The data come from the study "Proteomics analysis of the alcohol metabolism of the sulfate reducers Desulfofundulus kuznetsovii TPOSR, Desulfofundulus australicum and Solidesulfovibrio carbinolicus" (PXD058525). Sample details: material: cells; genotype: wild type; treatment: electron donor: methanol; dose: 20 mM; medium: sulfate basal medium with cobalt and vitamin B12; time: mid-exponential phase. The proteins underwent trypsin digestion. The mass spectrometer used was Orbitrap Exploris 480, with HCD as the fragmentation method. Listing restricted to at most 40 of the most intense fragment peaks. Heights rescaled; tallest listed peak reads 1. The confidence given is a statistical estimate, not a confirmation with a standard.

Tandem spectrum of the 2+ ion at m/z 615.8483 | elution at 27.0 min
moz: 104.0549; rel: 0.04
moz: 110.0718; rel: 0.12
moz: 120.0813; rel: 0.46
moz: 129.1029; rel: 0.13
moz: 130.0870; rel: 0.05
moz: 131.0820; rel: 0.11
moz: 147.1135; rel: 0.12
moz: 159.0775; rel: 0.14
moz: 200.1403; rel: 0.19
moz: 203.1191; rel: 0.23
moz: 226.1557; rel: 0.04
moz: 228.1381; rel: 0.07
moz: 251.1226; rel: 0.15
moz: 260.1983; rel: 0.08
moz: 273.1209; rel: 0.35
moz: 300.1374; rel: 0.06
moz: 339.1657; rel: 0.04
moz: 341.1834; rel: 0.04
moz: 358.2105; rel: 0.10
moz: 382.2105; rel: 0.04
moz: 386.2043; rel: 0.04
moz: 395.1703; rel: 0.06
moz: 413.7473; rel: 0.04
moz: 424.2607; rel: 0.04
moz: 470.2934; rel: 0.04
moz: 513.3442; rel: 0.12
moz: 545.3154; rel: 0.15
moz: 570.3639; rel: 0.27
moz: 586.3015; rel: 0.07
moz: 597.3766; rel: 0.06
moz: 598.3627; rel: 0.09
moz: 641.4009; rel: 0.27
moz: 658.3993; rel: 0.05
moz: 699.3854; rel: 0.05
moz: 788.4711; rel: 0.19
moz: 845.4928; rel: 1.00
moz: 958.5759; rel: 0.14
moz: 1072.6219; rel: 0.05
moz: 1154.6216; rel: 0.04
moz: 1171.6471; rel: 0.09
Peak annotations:
- y1, 147.1135
- y2, 260.1983
- y5, 513.3442
- y6, 570.3639
- y7, 641.4009
- y8, 788.4711
- y9, 845.4928
- y10, 958.5759
- y11, 1072.6219
- b2, 159.0775
- b3, 273.1209
- b4, 386.2043
- y1-H2O, 129.1029
- y1-NH3, 130.0870
- a2, 131.0820
- a4, 358.2105
- imm. F, 120.0813
Sequences that fit:
#1 SANIGFAGPGVIK 99%
Formula: C56H91N15O16; Theoretical neutral mass: 1229.6768 Da; Mass error: +4.2 ppm; Matched intensity: 67%; Backbone bonds with an ion: 9 of 12; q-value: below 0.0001; From protein: Acetyl-coenzyme A carboxylase carboxyl transferase subunits beta/alpha (C3Y92_14705, A0A4P6HMF1)